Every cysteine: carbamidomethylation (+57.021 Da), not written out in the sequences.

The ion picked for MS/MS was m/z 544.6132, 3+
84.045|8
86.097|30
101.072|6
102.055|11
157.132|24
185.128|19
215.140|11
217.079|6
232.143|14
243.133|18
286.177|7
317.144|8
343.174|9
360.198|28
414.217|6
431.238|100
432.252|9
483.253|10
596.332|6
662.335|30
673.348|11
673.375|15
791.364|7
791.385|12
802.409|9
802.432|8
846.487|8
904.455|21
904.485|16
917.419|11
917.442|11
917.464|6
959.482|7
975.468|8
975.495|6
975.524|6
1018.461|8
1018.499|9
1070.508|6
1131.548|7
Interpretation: ALTSQLTDEELAQGR (99%)
Chemical formula: C67H114N20O27; Theoretical neutral mass: 1630.8162 Da; Precursor mass error: +0.9 ppm; Matched intensity: 67%; Bond coverage: 10 of 14; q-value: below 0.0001; From protein: NAD-dependent malic enzyme, mitochondrial (ME2, P23368); Observed mass: 1630.818 Da
Assigned peaks: 84.045 imm E-H2O | 86.097 imm L/I | 101.072 imm Q | 102.055 imm E | 157.132 a2+ | 185.128 b2+ | 215.140 internal LT | 232.143 y2+ | 243.133 internal EL | 286.177 b3+ | 343.174 y3-NH3+ | 360.198 y3+ | 414.217 y4-NH3+ | 431.238 y4+ | 483.253 b5-H2O+ | 596.332 b6-H2O+ | 673.375 y6+ | 802.409 y7+ | 917.442 y8+ | 959.482 b9+ | 1018.499 y9+ | 1070.508 b10-H2O+ | 1131.548 y10+

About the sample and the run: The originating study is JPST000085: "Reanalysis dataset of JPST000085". The sample originates from Homo sapiens. Conditions of this sample: strain: 585A1 induced pluripotent stem cell line; material: cells. The protease used was trypsin. Acquired on TripleTOF 5600.